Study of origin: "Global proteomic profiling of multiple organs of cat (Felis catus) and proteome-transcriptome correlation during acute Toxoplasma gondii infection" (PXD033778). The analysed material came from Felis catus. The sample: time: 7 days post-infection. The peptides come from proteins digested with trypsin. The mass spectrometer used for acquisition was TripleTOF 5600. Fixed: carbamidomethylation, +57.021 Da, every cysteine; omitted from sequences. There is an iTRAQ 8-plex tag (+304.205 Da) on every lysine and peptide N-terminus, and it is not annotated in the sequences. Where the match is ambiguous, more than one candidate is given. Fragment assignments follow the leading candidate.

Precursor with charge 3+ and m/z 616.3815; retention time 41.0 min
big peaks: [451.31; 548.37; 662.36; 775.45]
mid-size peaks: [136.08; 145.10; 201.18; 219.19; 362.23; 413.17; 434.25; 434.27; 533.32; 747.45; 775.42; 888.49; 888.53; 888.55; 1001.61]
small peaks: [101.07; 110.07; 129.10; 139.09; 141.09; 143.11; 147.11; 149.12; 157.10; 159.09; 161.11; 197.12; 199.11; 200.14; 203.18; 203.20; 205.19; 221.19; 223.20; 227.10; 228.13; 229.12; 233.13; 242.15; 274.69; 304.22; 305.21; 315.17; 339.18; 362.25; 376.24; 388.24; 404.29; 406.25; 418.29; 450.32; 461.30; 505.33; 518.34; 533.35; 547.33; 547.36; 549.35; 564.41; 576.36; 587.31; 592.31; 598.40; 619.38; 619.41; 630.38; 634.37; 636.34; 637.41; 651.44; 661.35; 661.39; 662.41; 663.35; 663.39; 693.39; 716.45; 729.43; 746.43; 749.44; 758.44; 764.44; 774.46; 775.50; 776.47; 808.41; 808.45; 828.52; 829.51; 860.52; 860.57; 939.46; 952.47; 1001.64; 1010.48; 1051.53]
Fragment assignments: 662.36 -> b3, 775.45 -> b4, 451.31 -> y1, 548.37 -> y2, 888.53 -> b5, 434.25 -> b1, 533.32 -> b2, 1001.61 -> b6, 747.45 -> a4, 406.25 -> a1, 619.41 -> y3, 829.51 -> y5-NH3, 274.69 -> y2^2+, 305.21 -> cleaved tag, 634.37 -> a3, 101.07 -> imm Q, 505.33 -> a2
First choice: EVELIIQVAPK [99%]
Theoretical neutral mass: 1846.1389 Da
Error: -8.8 ppm
Share of listed intensity explained: 43%
Bonds covered: 9 of 10
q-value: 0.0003
From protein: Ig-like domain-containing protein (VCAM1, A0ABI7Z2Z2)
Organism: Felis catus
Residues whose order the peaks leave open: Q7-V8